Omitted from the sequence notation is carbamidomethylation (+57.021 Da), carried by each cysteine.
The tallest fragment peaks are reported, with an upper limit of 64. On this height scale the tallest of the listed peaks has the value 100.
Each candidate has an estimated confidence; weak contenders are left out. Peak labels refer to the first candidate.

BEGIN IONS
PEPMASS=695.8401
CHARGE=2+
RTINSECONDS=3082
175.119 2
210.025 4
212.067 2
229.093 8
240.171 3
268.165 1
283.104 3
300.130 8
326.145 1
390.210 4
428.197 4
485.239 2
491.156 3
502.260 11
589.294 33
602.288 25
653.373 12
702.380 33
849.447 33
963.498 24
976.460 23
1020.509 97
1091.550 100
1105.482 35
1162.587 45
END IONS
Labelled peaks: y1 (175.119) | y4 (502.260) | y5 (589.294) | y6 (702.380) | y7 (849.447) | y8 (963.498) | y9 (1020.509) | y10 (1091.550) | y11 (1162.587) | b2 (229.093) | b3 (300.130) | y4-NH3 (485.239) | b2-NH3 (212.067) | b3-NH3 (283.104)
Leading candidate: NNAAGNFISPTER
Certainty: 99%
Lower-ranked matches: none in contention
Calculated monoisotopic mass: 1389.6637 Da
Share of listed intensity explained: 78%
Cleavages seen: 9 of 12
Source protein: 2,4-dienoyl-CoA reductase [(3E)-enoyl-CoA-producing], mitochondrial (DECR1, Q16698)
Organism: Homo sapiens
Order taken from the database: P10-E12

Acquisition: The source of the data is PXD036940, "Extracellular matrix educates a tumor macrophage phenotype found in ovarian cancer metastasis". The origin of the sample is Homo sapiens. The sample: clinical group: ovarian cancer metastasis; extract: ECM enrichment, urea solubilization, trypsin digest. Proteolytic enzyme: trypsin. Recorded on Q Exactive.